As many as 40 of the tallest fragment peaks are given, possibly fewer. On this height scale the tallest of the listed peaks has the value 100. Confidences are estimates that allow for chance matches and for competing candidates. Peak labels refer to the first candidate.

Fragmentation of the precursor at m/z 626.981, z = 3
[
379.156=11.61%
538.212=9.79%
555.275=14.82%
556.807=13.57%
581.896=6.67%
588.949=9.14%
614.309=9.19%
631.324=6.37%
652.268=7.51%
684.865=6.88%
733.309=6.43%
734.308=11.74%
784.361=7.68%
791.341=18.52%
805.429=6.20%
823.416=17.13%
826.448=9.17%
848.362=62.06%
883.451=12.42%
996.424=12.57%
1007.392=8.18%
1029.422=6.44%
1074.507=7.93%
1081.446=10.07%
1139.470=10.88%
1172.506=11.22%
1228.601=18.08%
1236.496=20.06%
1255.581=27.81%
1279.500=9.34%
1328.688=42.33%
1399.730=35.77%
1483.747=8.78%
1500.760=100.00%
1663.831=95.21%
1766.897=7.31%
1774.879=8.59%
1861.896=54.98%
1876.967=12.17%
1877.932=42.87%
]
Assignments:
* 379.156 = b3
* 555.275 = y15+++
* 556.807 = y10++
* 614.309 = y11++
* 652.268 = b6
* 823.416 = y15-H2O++
* 826.448 = y7
* 883.451 = y8
* 996.424 = b9
* 1172.506 = b11-H2O
* 1328.688 = y12
* 1399.730 = y13
* 1483.747 = y14-NH3
* 1500.760 = y14
* 1663.831 = y15
ID: NTYTATDTKGHSLSVQR
Confidence: 99%
Next best: nothing close
Elemental formula: C78H127N25O29
Calculated mass: 1877.9232 Da
Bond coverage: 8 of 16
Precursor neutral mass: 1877.921 Da
Order not fixed by the main ion series: N1-T2, T8-K9, H11-R17

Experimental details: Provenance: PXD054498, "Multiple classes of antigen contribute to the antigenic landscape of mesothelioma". The sample material stems from Homo sapiens. Experimental condition: material: pleural effusion cells; clinical group: epithelioid malignant pleural mesothelioma; extract: HLA class I peptides (W6/32 immunoprecipitation). The peptides were measured without protease digestion. Source instrument: Bruker Daltonics timsTOF series.